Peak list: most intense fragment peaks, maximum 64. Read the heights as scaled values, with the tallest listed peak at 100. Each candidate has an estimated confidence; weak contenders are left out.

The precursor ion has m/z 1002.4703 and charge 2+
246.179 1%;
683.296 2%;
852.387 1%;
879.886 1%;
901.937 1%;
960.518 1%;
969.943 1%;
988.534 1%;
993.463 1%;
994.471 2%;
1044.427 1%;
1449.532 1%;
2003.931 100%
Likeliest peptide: AMHQSQTMEGC[Propionamide]SSPIVVK (low)
Matched peaks:
2003.931: precursor
683.296: b6
1044.427: b9
993.463: precursor-H2O++
960.518: y9
246.179: y2
879.886: b16++

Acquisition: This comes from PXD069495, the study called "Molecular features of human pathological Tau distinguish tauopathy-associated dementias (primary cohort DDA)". Source organism: Homo sapiens. Enzyme used for proteolysis: trypsin. Which instrument? timsTOF Pro.